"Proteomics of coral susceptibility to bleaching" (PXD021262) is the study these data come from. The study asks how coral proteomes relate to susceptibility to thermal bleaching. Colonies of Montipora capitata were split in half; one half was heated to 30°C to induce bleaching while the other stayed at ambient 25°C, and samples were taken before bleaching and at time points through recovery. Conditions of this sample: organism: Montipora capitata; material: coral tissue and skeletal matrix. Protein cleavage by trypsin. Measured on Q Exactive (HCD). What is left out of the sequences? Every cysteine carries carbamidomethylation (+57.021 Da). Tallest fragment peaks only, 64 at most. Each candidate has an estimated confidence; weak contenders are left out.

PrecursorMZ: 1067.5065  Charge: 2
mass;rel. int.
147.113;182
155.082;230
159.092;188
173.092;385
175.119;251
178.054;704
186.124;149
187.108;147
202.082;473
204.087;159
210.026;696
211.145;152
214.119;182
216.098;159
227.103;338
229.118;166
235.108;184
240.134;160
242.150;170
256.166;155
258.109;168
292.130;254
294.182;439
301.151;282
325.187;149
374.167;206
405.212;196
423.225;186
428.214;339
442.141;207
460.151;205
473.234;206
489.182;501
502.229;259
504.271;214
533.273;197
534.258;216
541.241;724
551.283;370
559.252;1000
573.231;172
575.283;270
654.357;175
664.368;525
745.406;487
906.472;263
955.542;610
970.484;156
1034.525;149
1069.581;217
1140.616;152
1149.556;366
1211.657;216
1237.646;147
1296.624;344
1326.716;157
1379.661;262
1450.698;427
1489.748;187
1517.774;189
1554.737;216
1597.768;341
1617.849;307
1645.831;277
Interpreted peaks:
147.11	y1
294.18	y2
423.23	y3
551.28	y4
664.37	y5
906.47	y7
1034.53	y8
1149.56	y9
575.28	y9(2+)
1296.62	y10
173.09	b2
374.17	b4
473.23	b5
405.21	y3-18
533.27	y4-18
534.26	y4-17
1379.66	y11-64
1450.70	y12-64
1597.77	y13-64
155.08	b2-18
301.15	internal SNV
Peptide call: ATSNVFAM[Oxidation]FDQNQIQEFK - near certain, 99%
PTMs: oxidation on M8
Mass error: +6.9 ppm
Cleavages seen: 12 of 17
Measured neutral mass: 2132.998 Da
Stretches of unproven order: A1-T2, S3-N4, F6-M8, N12-Q13